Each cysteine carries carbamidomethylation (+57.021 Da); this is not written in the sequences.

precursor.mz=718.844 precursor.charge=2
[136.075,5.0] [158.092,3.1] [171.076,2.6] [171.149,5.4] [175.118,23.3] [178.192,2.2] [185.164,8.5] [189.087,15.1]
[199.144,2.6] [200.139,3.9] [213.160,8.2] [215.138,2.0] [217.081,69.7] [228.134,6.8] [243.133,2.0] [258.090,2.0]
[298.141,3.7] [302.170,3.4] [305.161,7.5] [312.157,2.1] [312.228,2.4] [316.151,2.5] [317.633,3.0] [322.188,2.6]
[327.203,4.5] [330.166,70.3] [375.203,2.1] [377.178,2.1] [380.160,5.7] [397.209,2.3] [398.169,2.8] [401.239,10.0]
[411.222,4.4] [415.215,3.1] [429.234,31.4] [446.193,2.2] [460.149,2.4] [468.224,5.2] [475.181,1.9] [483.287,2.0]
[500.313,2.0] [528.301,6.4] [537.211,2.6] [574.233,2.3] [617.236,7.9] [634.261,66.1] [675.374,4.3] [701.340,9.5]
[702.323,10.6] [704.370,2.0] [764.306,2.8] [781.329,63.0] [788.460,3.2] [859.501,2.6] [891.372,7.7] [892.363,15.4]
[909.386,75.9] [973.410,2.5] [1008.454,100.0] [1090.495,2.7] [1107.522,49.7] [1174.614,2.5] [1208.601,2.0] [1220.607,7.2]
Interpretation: SEIVVQFPCSDR
Chance of being right: 99%
Modified residues: only the fixed ones | Bonds covered: 9 of 11 | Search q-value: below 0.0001 | Organism: Homo sapiens | Precursor neutral mass: 1435.673 Da | Order not shown by the fragments: S1-E2, S10-D11
Annotated peaks:
[136.075,5.0](?) [158.092,3.1](y1-NH3) [171.076,2.6](?) [171.149,5.4](VV-CO internal) [175.118,23.3](y1) [178.192,2.2](?) [185.164,8.5](IV-CO internal) [189.087,15.1](a2)
[199.144,2.6](VV internal) [200.139,3.9](VQ-CO internal) [213.160,8.2](IV internal) [215.138,2.0](EI-CO internal) [217.081,69.7](b2) [228.134,6.8](VQ internal) [243.133,2.0](EI internal) [258.090,2.0](PC internal)
[298.141,3.7](?) [302.170,3.4](a3) [305.161,7.5](?) [312.157,2.1](b3-H2O) [312.228,2.4](IVV internal) [316.151,2.5](?) [317.633,3.0](?) [322.188,2.6](?)
[327.203,4.5](VVQ internal) [330.166,70.3](b3) [375.203,2.1](VQF internal) [377.178,2.1](y3) [380.160,5.7](?) [397.209,2.3](?) [398.169,2.8](?) [401.239,10.0](a4)
[411.222,4.4](b4-H2O) [415.215,3.1](?) [429.234,31.4](b4) [446.193,2.2](y7-H2O(2+)) [460.149,2.4](PCSD internal) [468.224,5.2](?) [475.181,1.9](?) [483.287,2.0](?)
[500.313,2.0](?) [528.301,6.4](b5) [537.211,2.6](y4) [574.233,2.3](?) [617.236,7.9](y5-NH3) [634.261,66.1](y5) [675.374,4.3](?) [701.340,9.5](?)
[702.323,10.6](?) [704.370,2.0](?) [764.306,2.8](y6-NH3) [781.329,63.0](y6) [788.460,3.2](?) [859.501,2.6](?) [891.372,7.7](y7-H2O) [892.363,15.4](y7-NH3)
[909.386,75.9](y7) [973.410,2.5](?) [1008.454,100.0](y8) [1090.495,2.7](y9-NH3) [1107.522,49.7](y9) [1174.614,2.5](?) [1208.601,2.0](?) [1220.607,7.2](y10)

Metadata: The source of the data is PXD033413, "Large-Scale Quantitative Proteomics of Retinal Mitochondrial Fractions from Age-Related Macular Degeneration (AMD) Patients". The sample is from Homo sapiens. Sample conditions: material: retinal pigment epithelium, organelle-enriched fraction; clinical group: early AMD (Minnesota Grading System stage 2). Proteolytic enzyme: trypsin. MS/MS acquired on Orbitrap Fusion Lumos.